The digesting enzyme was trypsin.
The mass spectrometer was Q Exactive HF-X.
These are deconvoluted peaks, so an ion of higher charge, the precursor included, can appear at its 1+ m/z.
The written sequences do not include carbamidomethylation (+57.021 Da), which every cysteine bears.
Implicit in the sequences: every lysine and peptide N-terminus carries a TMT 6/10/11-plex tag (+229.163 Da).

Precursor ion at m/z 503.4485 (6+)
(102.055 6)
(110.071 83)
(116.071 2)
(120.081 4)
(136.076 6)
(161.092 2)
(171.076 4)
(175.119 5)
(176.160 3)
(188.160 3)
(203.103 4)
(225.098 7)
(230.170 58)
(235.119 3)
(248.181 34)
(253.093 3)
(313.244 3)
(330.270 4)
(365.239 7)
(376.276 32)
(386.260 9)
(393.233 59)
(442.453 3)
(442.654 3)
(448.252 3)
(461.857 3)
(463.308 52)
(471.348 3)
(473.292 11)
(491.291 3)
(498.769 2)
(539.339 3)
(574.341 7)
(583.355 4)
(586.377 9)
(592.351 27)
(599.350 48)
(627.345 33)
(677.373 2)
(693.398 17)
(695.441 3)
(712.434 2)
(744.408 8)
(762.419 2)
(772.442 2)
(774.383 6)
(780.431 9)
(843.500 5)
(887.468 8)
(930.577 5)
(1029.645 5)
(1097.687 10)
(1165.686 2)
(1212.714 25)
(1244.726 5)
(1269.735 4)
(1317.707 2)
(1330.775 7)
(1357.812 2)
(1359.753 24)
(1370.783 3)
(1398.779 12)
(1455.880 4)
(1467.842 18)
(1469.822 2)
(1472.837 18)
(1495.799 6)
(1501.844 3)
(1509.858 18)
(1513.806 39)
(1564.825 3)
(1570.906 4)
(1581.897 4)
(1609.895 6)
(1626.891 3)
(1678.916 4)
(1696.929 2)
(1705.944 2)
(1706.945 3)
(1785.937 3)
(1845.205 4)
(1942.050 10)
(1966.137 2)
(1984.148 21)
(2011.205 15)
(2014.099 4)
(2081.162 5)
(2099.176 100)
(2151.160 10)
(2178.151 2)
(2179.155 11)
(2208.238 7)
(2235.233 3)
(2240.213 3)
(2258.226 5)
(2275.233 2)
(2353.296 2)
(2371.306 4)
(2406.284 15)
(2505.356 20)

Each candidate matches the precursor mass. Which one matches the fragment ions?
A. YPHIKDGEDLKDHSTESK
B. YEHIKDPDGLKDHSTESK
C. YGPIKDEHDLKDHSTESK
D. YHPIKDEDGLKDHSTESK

Choice A, YPHIKDGEDLKDHSTESK. A count of matched b and y ions gives 15 for A, 11 for B, 11 for C and 13 for D.

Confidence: 99%
Labelled peaks:
376.276 y(1)
463.308 y(2)
592.351 y(3)
693.398 y(4)
780.431 y(5)
393.233 b(1)
627.345 b(3)
1097.687 b(5)
1212.714 b(6)
1269.735 b(7)
1398.779 b(8)
1513.806 b(9)
1626.891 b(10)
1984.148 b(11)
2099.176 b(12)
574.341 y(3)-H2O
762.419 y(5)-H2O
1785.937 y(12)-H2O
2258.226 y(14)-H2O
2371.306 y(15)-H2O
1495.799 b(9)-H2O
1966.137 b(11)-H2O
2081.162 b(12)-H2O
2406.284 b(15)-H2O
365.239 a(1)
599.350 a(3)
1370.783 a(8)
225.098 int HS
235.119 int PH
253.093 int DH
471.348 int IK
473.292 int KD
586.377 int IKD
102.055 imm E
110.071 imm H
136.076 imm Y
230.170 whole tag